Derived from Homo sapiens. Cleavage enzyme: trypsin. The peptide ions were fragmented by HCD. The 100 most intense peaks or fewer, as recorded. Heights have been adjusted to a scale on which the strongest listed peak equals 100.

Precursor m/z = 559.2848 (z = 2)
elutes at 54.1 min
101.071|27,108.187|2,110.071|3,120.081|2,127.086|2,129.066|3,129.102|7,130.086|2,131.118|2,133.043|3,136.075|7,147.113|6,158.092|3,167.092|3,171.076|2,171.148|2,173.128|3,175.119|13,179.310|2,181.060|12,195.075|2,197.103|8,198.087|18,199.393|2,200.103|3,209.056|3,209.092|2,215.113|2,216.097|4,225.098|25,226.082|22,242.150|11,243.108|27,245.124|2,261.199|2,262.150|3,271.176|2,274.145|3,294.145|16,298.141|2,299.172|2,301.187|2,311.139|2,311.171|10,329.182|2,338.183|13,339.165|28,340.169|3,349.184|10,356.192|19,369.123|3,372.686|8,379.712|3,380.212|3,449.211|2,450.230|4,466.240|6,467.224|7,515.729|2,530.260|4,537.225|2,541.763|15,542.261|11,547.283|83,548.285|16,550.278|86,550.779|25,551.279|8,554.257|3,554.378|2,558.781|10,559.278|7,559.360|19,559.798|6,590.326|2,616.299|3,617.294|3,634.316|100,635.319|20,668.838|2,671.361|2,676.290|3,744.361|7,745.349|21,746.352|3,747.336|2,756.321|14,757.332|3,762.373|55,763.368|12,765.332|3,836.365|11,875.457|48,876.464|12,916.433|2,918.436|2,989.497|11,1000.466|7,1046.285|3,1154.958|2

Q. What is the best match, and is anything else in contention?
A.
1) QNLQSPTSSR (confidence 99%)

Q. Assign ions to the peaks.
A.
- a(1)+, 101.071
- y(1)-NH3+, 158.092
- y(1)+, 175.119
- int(QS-H2O), 198.087
- a(2)+, 215.113
- int(QS), 216.097
- b(2)-H2O+, 225.098
- b(2)-NH3+, 226.082
- int(LQ), 242.150
- b(2)+, 243.108
- y(2)-NH3+, 245.124
- y(2)+, 262.150
- y(5)++, 274.145
- int(LQS-H2O), 311.171
- int(LQS), 329.182
- b(3)-H2O+, 338.183
- b(3)-NH3+, 339.165
- b(3)-NH3+ isotope, 340.169
- y(3)+, 349.184
- b(3)+, 356.192
- y(7)-H2O++, 372.686
- y(4)+, 450.230
- b(4)-H2O+, 466.240
- b(4)-NH3+, 467.224
- y(5)-NH3+, 530.260
- y(5)+, 547.283
- y(5)+ isotope, 548.285
- parent-H2O++, 550.278
- parent-H2O++ isotope, 550.779
- parent-H2O++ 2nd isotope, 551.279
- b(5)-NH3+, 554.257
- y(6)-H2O+, 616.299
- y(6)-NH3+, 617.294
- y(6)+, 634.316
- y(6)+ isotope, 635.319
- y(7)-H2O+, 744.361
- y(7)-NH3+, 745.349
- y(7)-NH3+ isotope, 746.352
- y(7)+, 762.373
- y(8)+, 875.457
- y(8)+ isotope, 876.464
- y(9)+, 989.497

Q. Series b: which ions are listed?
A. b2 and b3.